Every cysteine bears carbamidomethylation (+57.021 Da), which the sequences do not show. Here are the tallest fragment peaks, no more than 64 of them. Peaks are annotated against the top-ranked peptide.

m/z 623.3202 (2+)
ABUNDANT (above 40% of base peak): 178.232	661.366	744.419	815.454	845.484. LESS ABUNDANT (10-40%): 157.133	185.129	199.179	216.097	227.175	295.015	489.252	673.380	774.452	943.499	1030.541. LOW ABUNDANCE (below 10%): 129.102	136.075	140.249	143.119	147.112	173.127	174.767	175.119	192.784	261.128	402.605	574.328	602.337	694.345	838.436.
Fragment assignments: {"175.119": "y1", "489.252": "y4", "602.337": "y5", "673.380": "y6", "744.419": "y7", "815.454": "y8", "943.499": "y9", "1030.541": "y10", "216.097": "b3", "157.133": "int. AL-CO", "185.129": "int. AL"}
Putative peptide: GSASQAAALWGAR (confidence 99%)
Elemental formula: C53H84N18O17; Precursor mass error: -0.3 ppm; Cleavages seen: 8 of 12; Protein match: N-alpha-acetyltransferase 16, NatA auxiliary subunit-like (LOC113500220, A0A7E5W959); Position in protein: 175-187; Measured neutral mass: 1244.626 Da

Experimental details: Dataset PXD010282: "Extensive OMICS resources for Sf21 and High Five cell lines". Species in the dataset: Spodoptera frugiperda and Trichoplusia ni. Conditions of this sample: strain: High Five; material: cells; extract: tryptic peptides, high pH reversed-phase prefractionated; method: MaxQuant Andromeda peak list, HCD FTMS. Proteins were cut into peptides with trypsin. Fragment peaks have been charge-reduced to 1+ wherever their charge could be determined.